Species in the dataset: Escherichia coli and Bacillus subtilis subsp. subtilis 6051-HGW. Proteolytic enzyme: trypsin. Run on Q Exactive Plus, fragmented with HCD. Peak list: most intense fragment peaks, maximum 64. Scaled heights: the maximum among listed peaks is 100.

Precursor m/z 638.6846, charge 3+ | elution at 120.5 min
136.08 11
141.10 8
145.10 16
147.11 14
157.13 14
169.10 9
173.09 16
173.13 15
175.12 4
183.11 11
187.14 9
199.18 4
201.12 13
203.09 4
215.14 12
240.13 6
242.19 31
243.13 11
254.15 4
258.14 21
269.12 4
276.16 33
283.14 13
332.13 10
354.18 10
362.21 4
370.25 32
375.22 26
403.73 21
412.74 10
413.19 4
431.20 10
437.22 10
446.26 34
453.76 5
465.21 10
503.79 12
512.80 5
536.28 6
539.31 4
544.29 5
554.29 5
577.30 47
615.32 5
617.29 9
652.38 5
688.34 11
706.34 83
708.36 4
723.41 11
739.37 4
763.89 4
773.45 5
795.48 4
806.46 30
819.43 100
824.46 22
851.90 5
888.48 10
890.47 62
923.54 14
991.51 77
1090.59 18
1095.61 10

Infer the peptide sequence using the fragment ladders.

Precursor (3+) at m/z 638.6846: neutral mass 1913.032 Da.

y ions read from the C-terminal end; the starting point is water plus a proton (19.018):
y1 147.11: +128.09 = K
y2 276.16: +129.05 = E
y3 375.22: +99.06 = V
y4 446.26: +71.04 = A
y5 577.30: +131.04 = M
y6 706.34: +129.04 = E
y7 819.43: +113.09 = L/I
y8 890.47: +71.04 = A
y9 991.51: +101.04 = T
y10 1090.59: +99.08 = V
Delta mass, final y ion to intact peptide (MH+): 823.45 = unidentified residues

b ions: N-terminus first, starting mass one proton (1.007):
b2 242.19: +241.18 = a mass that would fit K + L/I
b3 370.25: +128.06 = Q
b(n) 652.38: +282.13 = unidentified residues
b(n) 723.41: +71.03 = A
b(n) 824.46: +101.05 = T
b(n) 923.54: +99.08 = V
b(n) 1095.61: +172.07 = a mass that would fit A + T

Partial sequence: {241.18}Q{282.13}ATVTALEMAVEK. L = Leu or Ile.

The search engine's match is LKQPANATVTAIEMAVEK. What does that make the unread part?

The gap of 241.18 is LK, calculated 241.179.
The gap of 282.13 is PAN, calculated 282.133.
Whole peptide: calculated 1913.029 Da, measured 1913.032.

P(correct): 99%
Peak annotations: [(147.11, "y1 +K"), (276.16, "y2 +E"), (375.22, "y3 +V"), (446.26, "y4 +A"), (577.30, "y5 +M"), (706.34, "y6 +E"), (819.43, "y7 +I"), (890.47, "y8 +A"), (991.51, "y9 +T"), (1090.59, "y10 +V"), (242.19, "b2 +LK"), (370.25, "b3 +Q"), (652.38, "b6 +PAN"), (723.41, "b7 +A"), (362.21, "b7 2+"), (824.46, "b8 +T"), (412.74, "b8 2+"), (923.54, "b9 +V"), (512.80, "b10 2+ +T"), (1095.61, "b11 +A"), (258.14, "y2-H2O"), (763.89, "y15-H2O 2+"), (806.46, "b8-H2O"), (403.73, "b8-H2O 2+"), (503.79, "b10-H2O 2+"), (539.31, "b11-H2O 2+"), (141.10, "internal PA-CO"), (145.10, "internal AT-CO"), (169.10, "internal PA"), (173.09, "internal AT"), (173.13, "internal TV-CO"), (183.11, "internal TV-H2O"), (201.12, "internal TV"), (203.09, "internal MA"), (215.14, "internal IE-CO"), (243.13, "internal IE"), (283.14, "internal PAN"), (332.13, "internal EMA"), (354.18, "internal PANA"), (431.20, "internal EMAV"), (554.29, "internal PANATV")]